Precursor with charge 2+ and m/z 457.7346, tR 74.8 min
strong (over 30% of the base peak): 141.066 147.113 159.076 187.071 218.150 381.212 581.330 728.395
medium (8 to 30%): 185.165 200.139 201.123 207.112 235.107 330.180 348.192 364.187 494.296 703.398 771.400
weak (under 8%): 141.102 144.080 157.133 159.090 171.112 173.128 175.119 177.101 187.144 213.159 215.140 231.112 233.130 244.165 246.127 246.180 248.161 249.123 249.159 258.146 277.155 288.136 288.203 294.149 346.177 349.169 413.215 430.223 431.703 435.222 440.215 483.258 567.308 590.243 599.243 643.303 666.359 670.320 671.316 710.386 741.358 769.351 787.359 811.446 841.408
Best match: GEFSIYAK [firm]
Chemical formula: C43H63N9O13
Theoretical neutral mass: 913.4545 Da
Share of listed intensity explained: 69%
Backbone bonds with an ion: 6 of 7
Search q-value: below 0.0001
Protein: Lysine--tRNA ligase (lysS, Q6MKP9)
Species: Bdellovibrio bacteriovorus
Observed mass: 913.455 Da
Order not fixed by the main ion series: G1-E2
Explained peaks: 147.113 y1; 159.076 a2; 187.071 b2; 200.139 y2-H2O; 201.123 y2-NH3; 207.112 int. FS-CO; 218.150 y2; 235.107 int. FS; 249.159 int. IY-CO; 277.155 int. IY; 330.180 int. FSI-H2O; 348.192 int. FSI; 364.187 y3-NH3; 381.212 y3; 435.222 int. SIYA; 494.296 y4; 581.330 y5; 710.386 y6-H2O; 728.395 y6

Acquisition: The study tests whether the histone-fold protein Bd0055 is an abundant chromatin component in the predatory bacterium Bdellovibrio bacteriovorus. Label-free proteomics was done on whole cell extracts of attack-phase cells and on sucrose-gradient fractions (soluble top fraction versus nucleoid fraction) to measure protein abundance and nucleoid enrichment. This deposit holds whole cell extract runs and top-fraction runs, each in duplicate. Conditions of this sample: organism: Bdellovibrio bacteriovorus; material: cells; extract: whole cell extract; method: Q Exactive, HCD, 120 min gradient. Peptides were produced with trypsin as the protease. MS/MS fragmentation: HCD.